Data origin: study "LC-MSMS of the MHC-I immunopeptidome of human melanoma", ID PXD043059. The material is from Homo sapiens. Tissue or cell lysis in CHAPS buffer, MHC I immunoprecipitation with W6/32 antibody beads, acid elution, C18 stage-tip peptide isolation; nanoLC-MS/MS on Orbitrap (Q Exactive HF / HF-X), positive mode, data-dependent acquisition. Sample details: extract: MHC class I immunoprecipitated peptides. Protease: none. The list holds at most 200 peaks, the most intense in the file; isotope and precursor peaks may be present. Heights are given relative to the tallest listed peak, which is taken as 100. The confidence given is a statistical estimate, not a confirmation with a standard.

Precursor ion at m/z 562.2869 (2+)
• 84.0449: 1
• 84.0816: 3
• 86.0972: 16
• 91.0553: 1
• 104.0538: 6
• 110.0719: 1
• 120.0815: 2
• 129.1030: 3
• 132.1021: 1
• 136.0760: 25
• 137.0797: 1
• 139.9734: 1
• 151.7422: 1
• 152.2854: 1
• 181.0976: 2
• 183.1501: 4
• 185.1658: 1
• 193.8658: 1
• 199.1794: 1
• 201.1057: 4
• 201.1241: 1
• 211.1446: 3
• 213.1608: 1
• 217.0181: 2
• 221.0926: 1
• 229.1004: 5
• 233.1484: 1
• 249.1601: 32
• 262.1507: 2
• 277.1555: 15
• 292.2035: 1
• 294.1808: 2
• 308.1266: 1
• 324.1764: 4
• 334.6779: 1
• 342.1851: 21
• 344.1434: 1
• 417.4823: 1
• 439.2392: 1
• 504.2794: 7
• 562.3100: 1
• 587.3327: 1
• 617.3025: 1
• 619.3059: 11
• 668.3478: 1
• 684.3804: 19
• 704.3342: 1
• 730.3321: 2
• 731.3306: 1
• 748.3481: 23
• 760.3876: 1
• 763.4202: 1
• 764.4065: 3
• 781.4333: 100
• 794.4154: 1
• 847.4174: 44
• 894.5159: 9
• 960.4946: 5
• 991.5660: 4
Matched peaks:
- y2 +RS, 262.1507
- y4 +LE, 504.2794
- y5 +D, 619.3059
- y6 +E, 748.3481
- y7 +V, 847.4174
- y8 +L, 960.4946
- b2 +YL, 277.1555
- y6-H2O, 730.3321
- a2, 249.1601
- internal LV-CO, 185.1658
- internal LV, 213.1608
- internal VED, 344.1434
- E-H2O immonium, 84.0449
- L/I immonium, 86.0972
- Y immonium, 136.0760
- Y immonium 13C, 137.0797
- y6-H2O 13C, 731.3306
Candidate: YLVEDLERS - confident
Mods: none
Mass error: +3.2 ppm
Bonds covered: 6 of 8
From protein: Apoptosis-associated speck-like protein containing a CARD (PYCARD, Q9ULZ3)
Neutral mass: 1122.559 Da